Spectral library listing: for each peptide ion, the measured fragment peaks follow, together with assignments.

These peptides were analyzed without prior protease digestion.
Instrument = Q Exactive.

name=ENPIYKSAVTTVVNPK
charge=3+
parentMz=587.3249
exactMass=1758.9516
     peak_mz    INTENSITY        label
     758.441          100           y7
     213.123           85
     244.166           80           y2
     183.149           66   int. PI-CO
     556.346           63           y5
     657.393           58           y6
     203.103           58      int. TT
     457.277           52           y4
     226.082           48       b2-H2O
    1015.586           42          y10
     555.264           42
     244.092           39           b2
     199.072           38
     358.208           35           y3
     187.108           33
     226.118           33
     226.155           32       y2-H2O
     185.092           31  int. TT-H2O
     211.144           30      int. PI
     173.129           30   int. VT-CO
     756.403           29
     201.124           28      int. VT
    1109.520           26
     436.220           25       b4-H2O
     658.352           24
     147.077           24
    1137.520           23
     292.165           22      int. YK
     824.933           22
     181.061           22
     617.787           22
     323.136           21       b3-H2O
     203.066           21
     569.263           21
     374.208           21     int. PIY
     653.872           21      y12(2+)
     828.457           20
     408.225           20
     197.129           20
     169.134           19
Estimated probability: 99%

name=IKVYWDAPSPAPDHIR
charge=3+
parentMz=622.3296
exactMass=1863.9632
     peak_mz    INTENSITY        label
     637.342          100           y5
     805.432           78           b6
     425.262           45           y3
     989.517           38           y9
     319.175           25       y5(2+)
     876.462           23           b7
     892.464           21           y8
     403.220           21       b6(2+)
     708.380           20           y6
    1060.549           19           b9
     465.178           12     int. YWD
     141.102           12   int. AP-CO
     159.092           12        Imm-W
     242.186           11           b2
    1042.537           11       b9-H2O
     169.097           11      int. AP
     175.119           10           y1
     540.290            9           y4
     185.092            8      int. PS
     350.149            8      int. YW
     256.166            8
     341.255            8           b3
     536.215            7    int. YWDA
     157.097            7   int. PS-CO
     235.144            7   int. VY-CO
     971.506            6       y9-H2O
    1175.584            6          y11
     419.229            6
     322.155            6   int. YW-CO
     302.114            6      int. WD
     763.379            6
     373.151            5     int. WDA
     620.315            5       y5-NH3
     263.139            5      int. VY
     288.203            4           y2
     635.282            4
     690.398            4           b5
     791.372            4
     564.246            4    int. VYWD
     495.262            4       y9(2+)
Estimated probability: 99%

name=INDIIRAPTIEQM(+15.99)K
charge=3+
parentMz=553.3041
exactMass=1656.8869
     peak_mz    INTENSITY        label
     740.910          100 y13-CH4SO(2+)
     683.889           70 y12-CH4SO(2+)
     930.454           52
     772.910           50      y13(2+)
     715.888           50      y12(2+)
     343.162           49           b3
    1123.613           47
     276.167           45
     569.832           42 y10-CH4SO(2+)
     601.832           35      y10(2+)
     626.377           34 y11-CH4SO(2+)
     183.113           33
     658.374           31      y11(2+)
    1009.571           31
     615.332           30
     732.396           29
     994.570           25           b9
     679.327           24
     147.113           23           y1
     566.243           23
     411.224           23
     294.148           23           y2
     502.244           21
     228.134           21           b2
     341.182           20
     230.150           19     y2-CH4SO
     551.331           18
     404.198           17       y3-H2O
     612.346           17
     764.399           17  y13-NH3(2+)
     201.124           17
    1251.671           17
     211.108           17       b2-NH3
     872.467           17
     230.077           16
     591.276           15
    1137.626           15
     798.437           15     y7-CH4SO
     676.344           13
     660.829           12
Estimated probability: 99%

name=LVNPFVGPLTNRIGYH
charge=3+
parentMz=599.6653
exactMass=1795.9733
     peak_mz    INTENSITY        label
     185.165          100           a2
    1127.600          100          y10
     564.302           88      y10(2+)
     245.129           53       y4(2+)
     156.077           51           y1
     217.134           46
    1070.575           42           y9
     213.160           40           b2
     613.837           37      y11(2+)
    1226.667           36          y11
     535.792           31       y9(2+)
     735.897           30      y13(2+)
     173.092           29
     359.171           27     int. NPF
     990.538           25
     803.490           23
     860.438           22           y7
     212.103           20      int. NP
     972.527           19
     203.103           17
     517.597           17
     759.391           15           y6
     325.119           14
     401.219           14    int. PFVG
     341.162           14
     283.108           14
     327.203           13           b3
     376.162           13           y3
     183.150           13
     187.108           13
    1089.607           12
    1110.572           12      y10-NH3
     169.098           12
     255.113           11
     227.103           11
     223.155           10
     518.262           10
     199.108            7
     195.077            7
     933.517            7
Estimated probability: 99%

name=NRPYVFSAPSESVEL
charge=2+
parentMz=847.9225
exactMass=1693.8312
     peak_mz    INTENSITY        label
     935.474          100           b8
     907.479           37           a8
     243.134           35       y2-H2O
     383.157           27
    1317.619           23      b12-H2O
    1406.705           21          a13
     630.336           17           b5
     777.406           16           b6
    1335.637           15          b12
     296.124           14 int. PSE-H2O
     864.437           14           b7
    1248.599           13          b11
     760.373           13           y7
    1434.704           12          b13
     401.167           11    int. PSES
     271.152           11           b2
    1121.538           10
     197.129           10
     185.092           10      int. PS
     629.280            9  int. PSESVE
     314.135            9     int. PSE
     254.125            9       b2-NH3
    1220.608            8          a11
     545.293            8
     482.225            7
     167.082            7  int. PS-H2O
     229.118            7      int. VE
    1119.550            6          b10
     423.716            6   b7-H2O(2+)
     187.108            6      int. SV
    1149.535            6
     602.343            6           a5
     610.235            5
     531.269            5           b4
     605.329            5
     659.313            5  b12-H2O(2+)
     459.234            5   b8-H2O(2+)
     159.113            3   int. SV-CO
     316.150            3     int. ESV
     242.114            3
Estimated probability: 99%